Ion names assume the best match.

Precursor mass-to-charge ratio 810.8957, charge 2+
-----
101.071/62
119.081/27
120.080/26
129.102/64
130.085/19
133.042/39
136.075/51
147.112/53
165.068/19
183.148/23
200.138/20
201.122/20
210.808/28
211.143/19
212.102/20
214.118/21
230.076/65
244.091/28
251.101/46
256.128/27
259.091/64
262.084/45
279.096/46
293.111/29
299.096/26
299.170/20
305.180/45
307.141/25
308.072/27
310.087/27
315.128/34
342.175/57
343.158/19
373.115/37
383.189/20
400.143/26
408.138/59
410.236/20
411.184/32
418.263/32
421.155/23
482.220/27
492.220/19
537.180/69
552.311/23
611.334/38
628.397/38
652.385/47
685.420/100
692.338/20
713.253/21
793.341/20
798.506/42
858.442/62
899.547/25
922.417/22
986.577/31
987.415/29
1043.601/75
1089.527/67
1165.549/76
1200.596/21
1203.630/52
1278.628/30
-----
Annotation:
m/z 129.10: y1-H2O+
m/z 130.09: y1-NH3+
m/z 133.04: C(cam) immonium
m/z 147.11: y1+
m/z 200.14: y2-H2O+
m/z 201.12: y2-NH3+
m/z 230.08: b2+
m/z 299.10: b3-H2O+
m/z 305.18: y3+
m/z 400.14: b4-H2O+
m/z 418.26: y4+
m/z 628.40: y6+
m/z 685.42: y7+
m/z 798.51: y8+
m/z 899.55: y9+
m/z 986.58: y10+
m/z 1043.60: y11+
m/z 1203.63: y12+
Call: NDSTC[Carbamidomethyl]GSTIGPILSAK
Confidence: near certain, 99%
Other candidates: none
Modified residues: carbamidomethylation on C5
Chemical formula: C66H113N19O26S
Calculated mass: 1619.7825 Da
Mass error: -3.5 ppm
Share of listed intensity explained: 33%
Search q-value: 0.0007
Protein match: Aspartyl aminopeptidase (LOC116295452, A0A6P8HRV8)
Protein positions: 413-428
Observed mass: 1619.777 Da

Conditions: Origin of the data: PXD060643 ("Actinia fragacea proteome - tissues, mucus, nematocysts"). The sample is from Actinia fragacea. Conditions of this sample: extract: SDT buffer protein extract, trypsin digest. The protease here was trypsin. Fragment spectra were generated by HCD and measured on Q Exactive HF.